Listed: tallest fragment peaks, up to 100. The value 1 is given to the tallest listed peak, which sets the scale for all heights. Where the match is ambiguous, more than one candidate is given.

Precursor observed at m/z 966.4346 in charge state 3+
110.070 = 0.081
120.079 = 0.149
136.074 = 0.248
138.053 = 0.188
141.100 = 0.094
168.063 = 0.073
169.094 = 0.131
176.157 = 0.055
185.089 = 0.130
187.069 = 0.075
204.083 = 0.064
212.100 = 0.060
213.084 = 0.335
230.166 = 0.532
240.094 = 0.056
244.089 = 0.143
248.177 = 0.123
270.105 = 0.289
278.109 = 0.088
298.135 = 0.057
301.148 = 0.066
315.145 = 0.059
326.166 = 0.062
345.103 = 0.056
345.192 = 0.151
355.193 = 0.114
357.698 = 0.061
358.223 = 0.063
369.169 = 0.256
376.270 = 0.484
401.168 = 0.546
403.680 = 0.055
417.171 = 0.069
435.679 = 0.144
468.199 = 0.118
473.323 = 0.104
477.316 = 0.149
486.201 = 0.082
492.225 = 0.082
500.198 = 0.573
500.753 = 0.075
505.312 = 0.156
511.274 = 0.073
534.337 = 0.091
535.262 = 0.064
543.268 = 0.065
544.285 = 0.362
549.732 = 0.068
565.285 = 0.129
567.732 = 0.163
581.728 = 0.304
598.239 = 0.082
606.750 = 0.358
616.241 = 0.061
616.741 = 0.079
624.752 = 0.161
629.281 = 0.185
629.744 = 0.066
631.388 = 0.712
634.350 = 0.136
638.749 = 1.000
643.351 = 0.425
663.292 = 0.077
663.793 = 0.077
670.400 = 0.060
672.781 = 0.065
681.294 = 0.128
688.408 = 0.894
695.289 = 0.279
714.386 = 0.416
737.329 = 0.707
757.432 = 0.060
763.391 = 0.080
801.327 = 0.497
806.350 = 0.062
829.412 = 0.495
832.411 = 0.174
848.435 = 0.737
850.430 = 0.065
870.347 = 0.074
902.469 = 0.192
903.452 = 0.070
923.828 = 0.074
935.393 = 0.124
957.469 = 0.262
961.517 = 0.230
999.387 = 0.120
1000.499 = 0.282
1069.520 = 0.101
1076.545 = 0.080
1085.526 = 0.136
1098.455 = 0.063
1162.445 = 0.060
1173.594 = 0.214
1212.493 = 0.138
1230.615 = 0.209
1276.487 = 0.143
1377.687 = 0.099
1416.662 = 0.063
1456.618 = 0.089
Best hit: [TMT6plex]-DM[Oxidation]HGDS[Dehydrated]EYNIMFGPDIC[Carbamidomethyl]GPGTK[TMT6plex]
ID confidence: 85%
Lower-ranked matches: anything else [15%]
Formula: C119[13C]8H191N29[15N]2O40S3
Calculated mass: 2896.3236 Da
Mass error: -14.4 ppm
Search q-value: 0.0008
From protein: Calreticulin (Calr, P14211)
Residues: 121-142
Stretches of unproven order: G4-D5
Peak labels: 376.270 (y1+) | 477.316 (y2+) | 534.337 (y3+) | 631.388 (y4+) | 688.408 (y5+) | 848.435 (y6+) | 961.517 (y7+) | 1076.545 (y8+) | 1173.594 (y9+) | 1230.615 (y10+) | 1377.687 (y11+) | 345.192 (b1+) | 492.225 (b2+) | 629.281 (b3+) | 315.145 (b3++) | 801.327 (b5+) | 401.168 (b5++) | 870.347 (b6+) | 435.679 (b6++) | 999.387 (b7+) | 500.198 (b7++) | 1162.445 (b8+) | 581.728 (b8++) | 1276.487 (b9+) | 638.749 (b9++) | 695.289 (b10++) | 670.400 (y5-H2O+) | 565.285 (b3-CH4SO+) | 737.329 (b5-CH4SO+) | 806.350 (b6-CH4SO+) | 935.393 (b7-CH4SO+) | 1098.455 (b8-CH4SO+) | 1212.493 (b9-CH4SO+) | 629.744 (b9-H2O++) | 1456.618 (b11-CH4SO+) | 185.089 (PD-CO internal) | 212.100 (GPG internal) | 213.084 (PD internal) | 270.105 (GPD internal) | 278.109 (YN internal) | 326.166 (PDI internal) | 417.171 (FGPD internal) | 110.070 (H immonium) | 120.079 (F immonium) | 136.074 (Y immonium) | 230.166 (cleaved tag)

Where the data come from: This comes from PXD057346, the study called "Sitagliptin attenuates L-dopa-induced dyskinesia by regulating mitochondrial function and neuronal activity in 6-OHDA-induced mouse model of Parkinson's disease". The specimen is from Mus musculus. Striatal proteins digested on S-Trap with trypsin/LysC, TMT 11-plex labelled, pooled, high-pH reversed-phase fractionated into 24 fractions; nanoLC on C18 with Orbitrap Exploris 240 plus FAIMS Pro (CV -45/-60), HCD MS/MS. Sample details: run type: fraction series; material: striatum; mixed conditions: vehicle + L-dopa and sitagliptin + L-dopa; fraction: fraction 01. Digested with trypsin. The peptide ions were fragmented by HCD; the mass spectrometer was Orbitrap Exploris 240.